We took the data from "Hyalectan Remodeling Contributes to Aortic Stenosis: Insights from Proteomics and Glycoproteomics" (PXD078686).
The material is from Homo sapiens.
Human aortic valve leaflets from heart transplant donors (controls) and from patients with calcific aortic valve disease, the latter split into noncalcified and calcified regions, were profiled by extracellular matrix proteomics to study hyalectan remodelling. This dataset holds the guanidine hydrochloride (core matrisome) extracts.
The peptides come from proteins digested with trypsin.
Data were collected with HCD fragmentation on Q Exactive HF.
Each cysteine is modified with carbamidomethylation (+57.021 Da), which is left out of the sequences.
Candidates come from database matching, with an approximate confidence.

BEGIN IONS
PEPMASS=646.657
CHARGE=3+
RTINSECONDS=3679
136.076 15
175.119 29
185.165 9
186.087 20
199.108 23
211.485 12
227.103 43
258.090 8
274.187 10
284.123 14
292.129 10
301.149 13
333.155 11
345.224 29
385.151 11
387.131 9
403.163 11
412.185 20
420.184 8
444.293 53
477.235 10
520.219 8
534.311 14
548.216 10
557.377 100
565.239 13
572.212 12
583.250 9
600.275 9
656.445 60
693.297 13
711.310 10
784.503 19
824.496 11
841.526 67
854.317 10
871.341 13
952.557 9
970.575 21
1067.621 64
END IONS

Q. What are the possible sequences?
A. QGFSYQCPQ(deam)GQVIVAVR
Estimated confidence: 99%

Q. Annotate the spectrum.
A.
y5: 557.377
y8: 841.526
y10: 1067.621
y6: 656.445
y4: 444.293
internal-PQ(deam): 227.103
y1: 175.119
y3: 345.224
internal-PQ(deam)-CO: 199.108
y9: 970.575
internal-PQ(deam)GQ: 412.185
b2: 186.087
y7: 784.503
Imm-Y: 136.076
internal-PQ(deam)G: 284.123
y10++: 534.311
b6-H2O: 693.297
b7: 871.341
b5-H2O: 565.239
y8-NH3: 824.496
b4-NH3: 403.163
b3: 333.155
y2: 274.187
b7-NH3: 854.317
internal-YQ: 292.129
b6: 711.310
internal-CPQ(deam): 387.131
b5: 583.250
b4: 420.184
internal-CP: 258.090

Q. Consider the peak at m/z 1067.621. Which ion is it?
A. Assignment for m/z 1067.621: y10, i.e. the last 10 residues (PQGQVIVAVR), charge 1+.